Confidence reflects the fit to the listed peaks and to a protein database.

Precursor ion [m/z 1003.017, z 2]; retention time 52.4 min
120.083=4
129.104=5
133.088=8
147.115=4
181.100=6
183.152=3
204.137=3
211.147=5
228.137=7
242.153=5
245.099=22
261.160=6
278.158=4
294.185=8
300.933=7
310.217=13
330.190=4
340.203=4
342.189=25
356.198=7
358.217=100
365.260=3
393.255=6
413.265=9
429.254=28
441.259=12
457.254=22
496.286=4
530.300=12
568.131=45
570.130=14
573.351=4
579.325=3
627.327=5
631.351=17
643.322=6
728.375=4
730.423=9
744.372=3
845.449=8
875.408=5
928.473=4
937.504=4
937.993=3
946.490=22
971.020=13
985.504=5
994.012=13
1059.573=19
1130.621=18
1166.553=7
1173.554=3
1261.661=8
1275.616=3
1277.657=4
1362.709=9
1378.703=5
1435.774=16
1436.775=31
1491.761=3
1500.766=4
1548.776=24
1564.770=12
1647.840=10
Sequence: M(ox)PLVGETMALTDVTTAPGGK 90%; MPLVGETM(ox)ALTDVTTAPGGK 10%
Same sequence; the site is what is uncertain.
Mods: oxidation on M1
Formula: C85H145N21O30S2
Monoisotopic mass: 2003.9908 Da
Precursor neutral mass: 2004.019 Da
Fragment annotation, taking the likeliest candidate:
ion	m/z
y1-H2O+	129.104
y1+	147.115
b2-CH4SO+	181.100
y2+	204.137
b2+	245.099
y3+	261.160
b3-CH4SO+	294.185
PLV internal	310.217
a3+	330.190
y4-H2O+	340.203
y4+	358.217
b4-CH4SO+	393.255
y5+	429.254
b4+	457.254
PLVGE internal	496.286
y6+	530.300
b6-CH4SO+	579.325
y7+	631.351
b6+	643.322
y8+	730.423
b7+	744.372
y9+	845.449
b8+	875.408
y10+	946.490
p-CH4SO++	971.020
p-H2O++	994.012
y11+	1059.573
y12+	1130.621
y13+	1261.661
b12+	1275.616
y14+	1362.709
y15+	1491.761
y16+	1548.776
y17+	1647.840

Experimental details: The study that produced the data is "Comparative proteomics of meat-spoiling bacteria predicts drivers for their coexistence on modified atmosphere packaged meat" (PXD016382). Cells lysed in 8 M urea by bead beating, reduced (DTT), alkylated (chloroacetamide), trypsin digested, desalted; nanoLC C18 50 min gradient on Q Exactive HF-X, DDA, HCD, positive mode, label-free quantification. Sample details: material: bacterial cells; medium: meat simulation medium; time: exponential growth phase. Digestion protease: trypsin. Spectra were recorded on Q Exactive HF-X using HCD fragmentation.